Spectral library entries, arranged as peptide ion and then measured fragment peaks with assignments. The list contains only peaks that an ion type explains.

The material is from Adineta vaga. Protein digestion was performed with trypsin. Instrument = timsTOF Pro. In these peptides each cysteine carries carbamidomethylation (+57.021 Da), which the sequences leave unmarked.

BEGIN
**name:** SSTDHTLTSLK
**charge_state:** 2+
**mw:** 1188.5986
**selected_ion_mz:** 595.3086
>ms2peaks
(258.110,2) <b3-H2O>
(260.196,2) <y2>
(347.231,4) <y3>
(391.147,2) <b4>
(391.235,2) <y7-H2O 2+>
(413.193,4) <b8-H2O 2+>
(448.277,9) <y4>
(448.746,3) <y8-H2O 2+>
(500.210,3) <a5>
(508.275,9) <y9 2+>
(528.208,13) <b5>
(561.361,8) <y5>
(601.257,6) <a6>
(611.245,7) <b6-H2O>
(629.253,16) <b6>
(644.395,2) <y6-H2O>
(662.411,24) <y6>
(714.341,4) <a7>
(724.331,7) <b7-H2O>
(742.340,14) <b7>
(781.460,3) <y7-H2O>
(799.468,10) <y7>
(825.372,10) <b8-H2O>
(843.389,12) <b8>
(912.407,23) <b9-H2O>
(914.497,18) <y8>
(930.422,14) <b9>
(997.534,6) <y9-H2O>
(1015.546,14) <y9>
(1025.488,5) <b10-H2O>
(1026.498,5) <b10-H2O 13C>
(1102.581,15) <y10>
(1189.609,100) <precursor>
END
Assignment confidence: 0.99

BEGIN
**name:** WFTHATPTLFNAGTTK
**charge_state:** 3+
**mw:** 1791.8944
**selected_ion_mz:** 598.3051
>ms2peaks
(310.152,7) <internal THA>
(349.208,5) <y3>
(406.229,19) <y4>
(412.203,6) <b7-H2O 2+>
(459.260,6) <y5-H2O>
(471.731,7) <b8 2+>
(477.272,14) <y5>
(516.280,14) <y10-H2O 2+>
(519.268,4) <b9-H2O 2+>
(554.241,8) <b4-H2O>
(572.265,6) <b4>
(575.805,6) <y11 2+>
(591.310,68) <y6>
(643.299,17) <b5>
(685.841,8) <b12-NH3 2+>
(694.343,9) <b12 2+>
(720.374,10) <y7-H2O>
(726.338,16) <b6-H2O>
(738.377,100) <y7>
(744.347,57) <b6>
(851.460,40) <y8>
(924.432,30) <b8-H2O>
(942.452,48) <b8>
(952.512,17) <y9>
(1031.546,13) <y10-H2O>
(1049.561,11) <y10>
(1055.542,10) <b9>
END
Assignment confidence: 0.99

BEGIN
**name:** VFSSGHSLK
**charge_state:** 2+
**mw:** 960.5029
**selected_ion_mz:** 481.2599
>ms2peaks
(219.147,4) <a2>
(235.106,2) <internal FS>
(314.674,2) <y6 2+>
(329.220,1) <y3-H2O>
(347.228,9) <y3>
(358.189,1) <y7 2+>
(369.150,6) <internal SSGH>
(466.284,2) <y4-H2O>
(484.289,7) <y4>
(541.307,9) <y5>
(610.331,2) <y6-H2O>
(628.343,26) <y6>
(684.313,2) <b7-H2O>
(697.363,17) <y7-H2O>
(715.374,100) <y7>
(844.431,9) <y8-H2O>
(862.443,41) <y8>
END
Assignment confidence: 0.99